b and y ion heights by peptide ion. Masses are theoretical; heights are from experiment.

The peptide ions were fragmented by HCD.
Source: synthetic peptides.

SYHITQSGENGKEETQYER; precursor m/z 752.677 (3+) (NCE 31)
175.119:159 = y1
251.103:24 = b2
304.162:32 = y2
388.162:999 = b3
467.225:136 = y3
501.246:202 = b4
541.759:71 = y8++
570.270:92 = y9++
595.283:96 = y4
602.293:93 = b5
627.291:83 = y10++
691.813:19 = y11++
696.331:224 = y5
720.323:75 = y12++
730.352:59 = b6
763.840:260 = y13++
817.384:22 = b7
825.374:285 = y6
827.869:103 = y14++
874.405:30 = b8
878.393:829 = y15++
934.935:472 = y16++
954.416:557 = y7
1003.448:200 = b9
1003.464:200 = y17++
1082.511:85 = y8
1117.491:19 = b10
1139.533:118 = y9
1174.512:37 = b11
1253.576:97 = y10
1439.640:45 = y12
1526.672:60 = y13

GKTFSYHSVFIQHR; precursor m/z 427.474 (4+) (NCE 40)
156.593:94 = y2++
175.119:999 = y1
186.124:435 = b2
287.171:48 = b3
312.178:669 = y2
350.698:82 = y5++
411.201:101 = b7++
440.236:737 = y3
454.717:79 = b8++
512.278:118 = y8++
553.320:300 = y4
637.325:55 = y10++
700.389:415 = y5
799.457:192 = y6
886.489:486 = y7
1023.548:53 = y8

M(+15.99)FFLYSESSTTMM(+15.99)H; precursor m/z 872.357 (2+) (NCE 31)
156.077:230 = y1
295.111:587 = b2
303.112:113 = y2
434.153:70 = y3
442.180:999 = b3
535.200:83 = y4
555.264:107 = b4
636.248:57 = y5
723.280:65 = y6
810.312:124 = y7
939.355:66 = y8
1026.387:222 = y9
1189.450:212 = y10
1302.534:85 = y11
1449.603:42 = y12

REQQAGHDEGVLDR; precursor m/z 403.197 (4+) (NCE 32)
175.119:410 = y1
202.119:64 = y3++
207.608:17 = b3++
271.638:5 = b4++
286.151:131 = b2
290.146:346 = y2
307.156:8 = b5++
403.230:999 = y3
414.210:146 = b3
461.710:231 = b8++
470.728:91 = y8++
499.239:52 = y9++
502.298:31 = y4
526.231:129 = b9++
534.757:64 = y10++
542.268:70 = b4
554.742:322 = b10++
559.320:90 = y5
613.305:49 = b5
670.327:132 = b6
688.362:82 = y6
803.389:159 = y7
807.386:40 = b7
940.448:5 = y8

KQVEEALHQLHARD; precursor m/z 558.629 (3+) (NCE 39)
134.045:39 = y1
243.140:26 = b4++
249.625:77 = y4++
257.161:140 = b2
290.146:172 = y2
306.167:43 = y5++
307.661:14 = b5++
356.229:51 = b3
361.183:502 = y3
370.196:40 = y6++
438.725:608 = y7++
485.272:24 = b4
495.267:94 = y8++
498.242:845 = y4
530.786:126 = y9++
532.280:48 = b9++
595.307:132 = y10++
611.326:939 = y5
614.314:55 = b5
657.352:25 = b11++
659.829:146 = y11++
685.352:105 = b6
709.363:155 = y12++
739.385:999 = y6
798.436:159 = b7
876.443:682 = y7
935.495:43 = b8
989.528:184 = y8
1060.565:152 = y9
1189.607:117 = y10
1318.650:80 = y11

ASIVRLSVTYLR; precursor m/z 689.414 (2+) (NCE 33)
159.076:95 = b2
175.119:999 = y1
272.160:107 = b3
288.203:108 = y2
527.330:131 = b5
545.816:56 = b10++
552.314:59 = y4
553.838:69 = y9++
602.358:48 = b11++
610.380:271 = y10++
651.382:62 = y5
738.414:362 = y6
826.515:95 = b8
851.499:439 = y7
927.562:197 = b9
1090.625:427 = b10
1203.710:303 = b11

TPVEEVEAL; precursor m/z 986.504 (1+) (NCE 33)
199.108:228 = b2
298.176:379 = b3
427.219:739 = b4
556.261:999 = b5
655.330:343 = b6
784.372:181 = b7

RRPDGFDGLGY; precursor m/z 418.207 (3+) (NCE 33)
157.108:13 = b2++
182.081:676 = y1
239.103:323 = y2
263.148:369 = b4++
291.659:32 = b5++
313.210:24 = b2
365.193:58 = b6++
422.707:979 = b7++
451.217:999 = b8++
507.759:156 = b9++
525.289:16 = b4
536.270:245 = b10++
901.427:65 = b8

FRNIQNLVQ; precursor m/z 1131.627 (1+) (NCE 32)
304.177:259 = b2
418.220:240 = b3
531.304:144 = b4
659.362:241 = b5
773.405:236 = b6
886.489:302 = b7
985.558:999 = b8

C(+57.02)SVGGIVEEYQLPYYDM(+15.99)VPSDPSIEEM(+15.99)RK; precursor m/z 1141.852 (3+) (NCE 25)
248.070:304 = b2
347.138:170 = b3
404.160:90 = b4
450.249:47 = y3
461.181:93 = b5
503.255:392 = y8++
574.265:95 = b6
579.292:62 = y4
652.811:632 = y11++
673.334:66 = b7
702.345:43 = y12++
708.334:82 = y5
775.863:66 = y13++
802.376:44 = b8
833.377:74 = y14++
908.451:41 = y7
914.908:41 = y15++
931.419:34 = b9
1005.503:999 = y8
1044.966:565 = y17++
1094.482:34 = b10
1101.508:140 = y18++
1120.530:57 = y9
1165.538:46 = y19++
1222.541:92 = b11
1247.069:149 = y20++
1304.615:472 = y11
1311.591:141 = y21++
1335.625:161 = b12
1376.112:215 = y22++
1510.699:93 = y25++
1539.210:173 = y26++
1550.719:47 = y13
1588.744:59 = y27++